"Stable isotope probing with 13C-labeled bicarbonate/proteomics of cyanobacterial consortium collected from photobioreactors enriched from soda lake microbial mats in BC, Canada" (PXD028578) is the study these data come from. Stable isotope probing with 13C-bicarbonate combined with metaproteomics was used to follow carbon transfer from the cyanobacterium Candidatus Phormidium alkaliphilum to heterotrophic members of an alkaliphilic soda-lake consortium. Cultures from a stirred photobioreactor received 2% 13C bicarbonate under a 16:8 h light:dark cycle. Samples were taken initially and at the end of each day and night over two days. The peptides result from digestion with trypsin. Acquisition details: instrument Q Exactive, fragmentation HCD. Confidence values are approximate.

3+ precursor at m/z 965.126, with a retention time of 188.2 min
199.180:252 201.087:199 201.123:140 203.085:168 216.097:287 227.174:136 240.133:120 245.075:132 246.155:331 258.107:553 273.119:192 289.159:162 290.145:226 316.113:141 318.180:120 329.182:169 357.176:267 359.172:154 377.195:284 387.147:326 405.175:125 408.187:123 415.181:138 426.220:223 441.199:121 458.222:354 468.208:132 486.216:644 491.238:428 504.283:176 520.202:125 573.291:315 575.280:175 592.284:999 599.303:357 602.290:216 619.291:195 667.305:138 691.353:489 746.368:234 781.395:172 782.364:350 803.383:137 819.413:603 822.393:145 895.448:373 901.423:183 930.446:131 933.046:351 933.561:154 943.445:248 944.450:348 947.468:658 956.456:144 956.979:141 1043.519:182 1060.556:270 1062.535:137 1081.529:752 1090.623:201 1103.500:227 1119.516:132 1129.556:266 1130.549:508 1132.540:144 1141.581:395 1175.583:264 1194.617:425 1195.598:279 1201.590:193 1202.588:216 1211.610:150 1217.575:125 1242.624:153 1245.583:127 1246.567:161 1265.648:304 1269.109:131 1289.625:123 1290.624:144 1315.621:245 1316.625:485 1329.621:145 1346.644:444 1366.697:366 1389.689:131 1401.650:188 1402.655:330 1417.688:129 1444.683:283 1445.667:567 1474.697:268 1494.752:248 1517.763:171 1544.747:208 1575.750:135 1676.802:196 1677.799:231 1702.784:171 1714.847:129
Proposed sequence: AAEDVIFGDAEVTTGAGNDLQQVTNMAR [confident]
Modifications: none | Formula: C120H193N35O46S | Calculated monoisotopic mass: 2892.3560 Da | Share of listed intensity explained: 42% | Cleavages seen: 20 of 27 | Observed mass: 2892.356 Da | Residues whose order the peaks leave open: A1-D4, D9-V12, A27-R28
Fragment annotation: y2 at 246.155 | int AED at 316.113 | int IFG at 318.180 | int QVT at 329.182 | int DLQ at 357.176 | y3 at 377.195 | b4 at 387.147 | int AEDV at 415.181 | a5 at 458.222 | b5-H2O at 468.208 | b5 at 486.216 | y4 at 491.238 | y5 at 592.284 | b6 at 599.303 | y6 at 691.353 | b7 at 746.368 | b8 at 803.383 | y7 at 819.413 | y8-NH3 at 930.446 | y18-NH3²⁺ at 944.450 | y8 at 947.468 | y9-NH3 at 1043.519 | y9 at 1060.556 | y10 at 1175.583 | b12 at 1217.575 | y24-NH3²⁺ at 1245.583 | y11 at 1289.625 | y11 isotope at 1290.624 | y12-NH3 at 1329.621 | y12 at 1346.644 | b14-H2O at 1401.650 | y27-H2O²⁺ at 1402.655 | y13 at 1417.688 | y14 at 1474.697 | y15 at 1575.750 | y16 at 1676.802 | y16 isotope at 1677.799